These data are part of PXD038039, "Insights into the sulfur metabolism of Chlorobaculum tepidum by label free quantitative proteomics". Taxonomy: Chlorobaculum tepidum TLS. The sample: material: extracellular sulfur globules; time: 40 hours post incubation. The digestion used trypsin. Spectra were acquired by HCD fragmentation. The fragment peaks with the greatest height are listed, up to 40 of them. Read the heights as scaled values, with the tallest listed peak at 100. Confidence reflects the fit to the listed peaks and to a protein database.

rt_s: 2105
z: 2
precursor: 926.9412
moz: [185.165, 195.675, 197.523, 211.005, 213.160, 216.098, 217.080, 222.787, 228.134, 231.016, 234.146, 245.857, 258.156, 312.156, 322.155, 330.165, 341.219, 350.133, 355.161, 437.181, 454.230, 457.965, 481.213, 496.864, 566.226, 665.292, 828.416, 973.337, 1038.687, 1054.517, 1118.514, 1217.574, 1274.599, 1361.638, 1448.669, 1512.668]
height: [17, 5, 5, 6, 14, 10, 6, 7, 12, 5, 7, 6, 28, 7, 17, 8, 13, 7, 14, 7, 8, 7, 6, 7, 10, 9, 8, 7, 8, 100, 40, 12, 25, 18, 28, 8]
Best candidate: LVQSSGYPEQVVEDM(+15.99)R
P(correct): 90%
Next best: nothing close
Precursor mass error: +0.3 ppm; Intensity explained: 74%; Bonds covered: 7 of 15; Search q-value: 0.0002; Protein: Cell division protein FtsZ (ftsZ, Q8KGD8); Residues: 354-369; Precursor neutral mass: 1851.868 Da; Residues whose order the peaks leave open: L1-V2, S4-Y7, P8-V11, M15-R16
Fragment ions:
| m/z | ion |
|---|---|
| 185.165 | a2 |
| 213.160 | b2 |
| 258.156 | y2-CH4SO |
| 322.155 | y2 |
| 341.219 | b3 |
| 355.161 | internal PEQ |
| 437.181 | y3 |
| 454.230 | internal PEQV |
| 566.226 | y4 |
| 665.292 | y5 |
| 1054.517 | y9-CH4SO |
| 1118.514 | y9 |
| 1217.574 | y10-CH4SO |
| 1274.599 | y11-CH4SO |
| 1361.638 | y12-CH4SO |
| 1448.669 | y13-CH4SO |
| 1512.668 | y13 |